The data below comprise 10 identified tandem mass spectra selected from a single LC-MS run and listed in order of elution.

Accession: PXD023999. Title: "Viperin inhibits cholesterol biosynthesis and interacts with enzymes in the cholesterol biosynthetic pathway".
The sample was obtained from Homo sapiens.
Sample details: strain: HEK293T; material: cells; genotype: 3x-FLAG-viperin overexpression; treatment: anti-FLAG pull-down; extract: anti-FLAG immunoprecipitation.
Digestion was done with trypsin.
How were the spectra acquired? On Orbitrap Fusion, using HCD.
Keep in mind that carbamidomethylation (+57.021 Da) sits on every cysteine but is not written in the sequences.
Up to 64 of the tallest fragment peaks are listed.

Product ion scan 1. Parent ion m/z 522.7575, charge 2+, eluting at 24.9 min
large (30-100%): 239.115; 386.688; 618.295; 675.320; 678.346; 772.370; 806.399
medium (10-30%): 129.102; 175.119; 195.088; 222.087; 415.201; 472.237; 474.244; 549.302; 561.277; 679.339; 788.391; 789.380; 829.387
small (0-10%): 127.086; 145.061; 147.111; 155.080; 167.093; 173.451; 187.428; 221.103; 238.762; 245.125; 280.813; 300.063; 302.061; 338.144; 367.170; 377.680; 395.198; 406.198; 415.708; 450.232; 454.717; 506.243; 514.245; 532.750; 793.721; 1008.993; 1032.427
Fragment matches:
y1	175.119
y4	450.232
y5	549.302
y6	678.346
y7	806.399
y8²⁺	472.237
b2	239.115
b3	367.170
y2-NH3	245.125
y7-H2O	788.391
y7-NH3	789.380
y7-NH3²⁺	395.198
b2-H2O	221.103
precursor-NH3²⁺	514.245
First choice: THQEVTSSR
Confidence in the match: 99%
Not ruled out: none in contention
Monoisotopic mass: 1043.4996 Da; Error: +0.8 ppm; Protein match: WASH complex subunit 5 (WASHC5, Q12768); Stretches of unproven order: T6-S8
Likely interfering peptide: SGAGPGGSGGGGAR (2+, m/z 522.74): b2 145.061, y6 474.244, y7 561.277, y8 618.295, y9 675.320, y10 772.370

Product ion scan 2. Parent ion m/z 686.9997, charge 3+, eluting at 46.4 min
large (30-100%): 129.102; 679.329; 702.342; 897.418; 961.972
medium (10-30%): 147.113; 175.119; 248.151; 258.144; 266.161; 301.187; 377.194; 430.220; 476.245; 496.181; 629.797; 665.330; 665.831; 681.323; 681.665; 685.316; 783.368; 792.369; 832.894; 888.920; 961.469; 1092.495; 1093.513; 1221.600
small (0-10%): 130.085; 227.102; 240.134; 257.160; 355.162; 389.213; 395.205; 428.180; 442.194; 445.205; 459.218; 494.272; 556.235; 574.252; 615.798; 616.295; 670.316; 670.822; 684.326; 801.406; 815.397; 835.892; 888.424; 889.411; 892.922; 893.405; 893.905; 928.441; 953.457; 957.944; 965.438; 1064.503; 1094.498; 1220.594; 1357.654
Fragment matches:
y1	147.113
y3	389.213
y4	476.245
y6	702.342
b2	240.134
b12	1357.654
b12²⁺	679.329
b14²⁺	792.369
b15²⁺	835.892
b16²⁺	892.922
y1-H2O	129.102
y1-NH3	130.085
y2-H2O	257.160
y2-NH3	258.144
y4-NH3	459.218
y6-H2O	684.326
y6-NH3	685.316
b12-H2O²⁺	670.316
b12-NH3²⁺	670.822
b14-H2O²⁺	783.368
precursor-NH3³⁺	681.323
PESN internal	428.180
PESNQ internal	556.235
First choice: [Gln->pyro-Glu]-QKMEGGIEEFKPPESNQK
Confidence in the match: 90%
Not ruled out: none in contention
Monoisotopic mass: 2057.9728 Da; Error: +2.2 ppm; Protein match: REST corepressor 3 (RCOR3, Q9P2K3); Stretches of unproven order: Q1-K2, M3-P12, P13-E14

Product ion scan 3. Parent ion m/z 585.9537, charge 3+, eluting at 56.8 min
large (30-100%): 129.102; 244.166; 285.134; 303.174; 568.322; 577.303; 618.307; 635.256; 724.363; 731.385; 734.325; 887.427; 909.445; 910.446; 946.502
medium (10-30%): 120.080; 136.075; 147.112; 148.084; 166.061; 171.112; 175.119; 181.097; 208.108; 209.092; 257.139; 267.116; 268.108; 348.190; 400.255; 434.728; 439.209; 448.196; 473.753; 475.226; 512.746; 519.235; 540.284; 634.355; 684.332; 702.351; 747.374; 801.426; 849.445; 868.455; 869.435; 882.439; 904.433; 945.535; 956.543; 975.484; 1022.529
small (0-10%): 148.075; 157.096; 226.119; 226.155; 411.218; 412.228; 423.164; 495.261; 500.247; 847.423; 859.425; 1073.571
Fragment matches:
y1	175.119
y4	475.226
y5	635.256
y6	734.325
y8	904.433
b2	226.155
b5	540.284
b7	684.332
b10	909.445
b11	1022.529
GPA internal	226.119
b10+i	910.446
First choice: KPDAQSGPAGLVCGDQR
Confidence in the match: 99%
Not ruled out: none in contention
Monoisotopic mass: 1754.8370 Da; Error: +1.3 ppm; Protein match: DNA-directed RNA polymerase III subunit RPC5 (POLR3E, Q9NVU0); Stretches of unproven order: K1-P2, D3-Q5, S6-G7, P8-A9, G14-Q16

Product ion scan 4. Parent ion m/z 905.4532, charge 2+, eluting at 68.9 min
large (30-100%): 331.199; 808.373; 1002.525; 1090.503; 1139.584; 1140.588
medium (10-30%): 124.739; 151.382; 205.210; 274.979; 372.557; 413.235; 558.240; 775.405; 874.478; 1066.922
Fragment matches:
y3	331.199
y8	775.405
y9	874.478
y10	1002.525
y11	1139.584
b5	558.240
b7	808.373
y11+i	1140.588
First choice: VDDLDIHQVSTAGQPSK
Confidence in the match: 90%
Not ruled out: none in contention
Monoisotopic mass: 1808.8905 Da; Error: +0.8 ppm; Protein match: Bridge-like lipid transfer protein family member 3A (BLTP3A, Q6BDS2); Stretches of unproven order: V1-D5, S10-Q14, P15-K17

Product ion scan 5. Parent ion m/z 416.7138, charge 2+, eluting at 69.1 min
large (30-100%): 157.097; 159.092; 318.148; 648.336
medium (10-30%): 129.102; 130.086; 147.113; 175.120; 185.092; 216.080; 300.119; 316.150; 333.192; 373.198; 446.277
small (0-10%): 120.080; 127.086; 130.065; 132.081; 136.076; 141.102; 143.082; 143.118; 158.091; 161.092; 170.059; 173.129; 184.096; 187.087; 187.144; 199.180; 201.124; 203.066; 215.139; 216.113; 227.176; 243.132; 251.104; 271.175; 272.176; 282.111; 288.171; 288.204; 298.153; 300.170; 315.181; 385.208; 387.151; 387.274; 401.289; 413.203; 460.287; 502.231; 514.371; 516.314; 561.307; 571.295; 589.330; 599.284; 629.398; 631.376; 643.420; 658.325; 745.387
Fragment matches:
y1	147.113
y2	333.192
y3	446.277
y4	561.307
y5	648.336
y6	745.387
y6²⁺	373.198
b2	185.092
b4	387.151
y1-H2O	129.102
y1-NH3	130.086
y2-H2O	315.181
a2	157.097
PSD-H2O internal	282.111
PSD internal	300.119
SDL internal	316.150
PSDL internal	413.203
SDLW internal	502.231
PSDLW internal	599.284
Imm-W	159.092
First choice: SPSDLWK
Confidence in the match: 99%
Not ruled out: none in contention
Monoisotopic mass: 831.4127 Da; Error: +0.5 ppm; Stretches of unproven order: none

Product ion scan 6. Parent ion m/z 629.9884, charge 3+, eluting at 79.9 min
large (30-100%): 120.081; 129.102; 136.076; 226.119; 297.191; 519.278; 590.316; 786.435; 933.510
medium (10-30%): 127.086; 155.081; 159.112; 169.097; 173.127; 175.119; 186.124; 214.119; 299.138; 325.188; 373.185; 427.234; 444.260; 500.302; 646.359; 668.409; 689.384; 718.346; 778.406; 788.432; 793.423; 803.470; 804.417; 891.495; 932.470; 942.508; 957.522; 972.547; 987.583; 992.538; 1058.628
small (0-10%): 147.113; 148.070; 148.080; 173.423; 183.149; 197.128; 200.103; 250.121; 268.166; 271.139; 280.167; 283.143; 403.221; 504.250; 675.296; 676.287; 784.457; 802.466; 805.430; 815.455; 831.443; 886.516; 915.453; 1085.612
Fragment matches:
y1	147.113
y6	689.384
y7	804.417
y8	932.470
b5	646.359
b6	793.423
y1-H2O	129.102
y8-NH3	915.453
b3-H2O²⁺	186.124
Imm-F	120.081
Imm-Y	136.076
First choice: KFLQEFYQDDELGKK
Confidence in the match: 90%
Not ruled out: none in contention
Monoisotopic mass: 1886.9414 Da; Error: +1.0 ppm; Protein match: DNA replication licensing factor MCM7 (MCM7, P33993); Stretches of unproven order: K1-E5, D10-K14

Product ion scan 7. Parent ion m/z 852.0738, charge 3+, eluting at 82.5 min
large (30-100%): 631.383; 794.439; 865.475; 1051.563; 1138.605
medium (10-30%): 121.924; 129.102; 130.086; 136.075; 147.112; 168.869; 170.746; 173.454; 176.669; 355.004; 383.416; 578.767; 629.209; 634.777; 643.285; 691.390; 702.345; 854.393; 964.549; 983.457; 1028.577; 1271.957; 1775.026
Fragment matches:
y1	147.112
y6	631.383
y7	794.439
y8	865.475
y9	964.549
y10	1051.563
y11	1138.605
b12²⁺	578.767
b13²⁺	643.285
y1-H2O	129.102
y1-NH3	130.086
b13-NH3²⁺	634.777
Imm-Y	136.075
First choice: GGTSPAKEDANQEMSSVAYSNLAVK
Confidence in the match: 90%
Not ruled out: none in contention
Monoisotopic mass: 2553.2017 Da; Error: -0.8 ppm; Protein match: Cbp/p300-interacting transactivator 1 (CITED1, Q99966); Stretches of unproven order: G1-Q12, S20-V24

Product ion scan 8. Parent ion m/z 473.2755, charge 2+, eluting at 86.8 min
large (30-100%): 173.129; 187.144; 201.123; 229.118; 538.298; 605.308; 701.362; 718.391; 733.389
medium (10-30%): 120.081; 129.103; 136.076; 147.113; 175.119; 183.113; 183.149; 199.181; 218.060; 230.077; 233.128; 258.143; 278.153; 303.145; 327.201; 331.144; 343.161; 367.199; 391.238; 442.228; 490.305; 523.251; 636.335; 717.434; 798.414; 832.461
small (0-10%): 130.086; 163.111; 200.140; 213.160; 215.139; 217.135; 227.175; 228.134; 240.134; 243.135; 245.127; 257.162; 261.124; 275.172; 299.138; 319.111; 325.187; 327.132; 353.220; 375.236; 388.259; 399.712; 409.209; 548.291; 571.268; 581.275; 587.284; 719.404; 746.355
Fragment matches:
y1	147.113
y2	278.153
y3	391.238
y4	490.305
y6	717.434
y7	832.461
b2	229.118
b3	343.161
y1-H2O	129.103
y1-NH3	130.086
y2-NH3	261.124
a2	201.123
NIV internal	327.201
DNIV internal	442.228
First choice: IDNIVLMK
Confidence in the match: 99%
Not ruled out: none in contention
Monoisotopic mass: 944.5365 Da; Error: -0.0 ppm; Protein match: Probable RNA-binding protein 23 (RBM23, Q86U06); Stretches of unproven order: none
Likely interfering peptide: FPYYLSR (2+, m/z 473.25): y1 175.119, b2 245.127, y3 375.236, y4 538.298, y5 701.362, y6 798.414

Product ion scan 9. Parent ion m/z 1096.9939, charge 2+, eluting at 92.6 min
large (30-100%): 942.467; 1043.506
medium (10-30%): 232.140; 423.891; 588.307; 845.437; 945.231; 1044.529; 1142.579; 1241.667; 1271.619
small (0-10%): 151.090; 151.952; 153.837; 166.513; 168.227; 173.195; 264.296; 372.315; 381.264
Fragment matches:
y2	232.140
y5	588.307
y9	942.467
y10	1043.506
y11	1142.579
y12	1271.619
First choice: ITAEDCTMEVTPGAEIQDGR
Confidence in the match: 90%
Not ruled out: none in contention
Monoisotopic mass: 2191.9725 Da; Error: +0.3 ppm; Protein match: Pre-mRNA 3'-end-processing factor FIP1 (FIP1L1, Q6UN15); Stretches of unproven order: I1-M8, P12-E15, I16-D18, G19-R20

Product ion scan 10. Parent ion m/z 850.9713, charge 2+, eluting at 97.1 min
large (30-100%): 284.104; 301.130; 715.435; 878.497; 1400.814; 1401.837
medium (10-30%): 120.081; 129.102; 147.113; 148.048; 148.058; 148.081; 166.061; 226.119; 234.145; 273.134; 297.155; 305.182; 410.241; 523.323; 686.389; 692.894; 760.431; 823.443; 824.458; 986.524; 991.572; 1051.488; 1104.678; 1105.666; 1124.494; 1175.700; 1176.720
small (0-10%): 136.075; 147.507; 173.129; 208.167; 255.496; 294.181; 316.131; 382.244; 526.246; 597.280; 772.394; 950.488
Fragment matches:
y1	147.113
y2	234.145
y3	305.182
y7	715.435
y8	878.497
y9	991.572
y10	1104.678
y11	1175.700
y13	1400.814
b2	301.130
b4	526.246
b5	597.280
b7	823.443
b8	986.524
y1-H2O	129.102
y14-H2O²⁺	760.431
a2	273.134
PQ internal	226.119
PQA internal	297.155
PQAL internal	410.241
PQALI internal	523.323
PQALIY internal	686.389
Imm-Y	136.075
First choice: YHPQALIYPLTVASK
Confidence in the match: 99%
Not ruled out: none in contention
Monoisotopic mass: 1699.9297 Da; Error: -1.0 ppm; Protein match: Serine/threonine-protein kinase mTOR (MTOR, P42345); Stretches of unproven order: Y1-H2, P3-Q4, P9-V12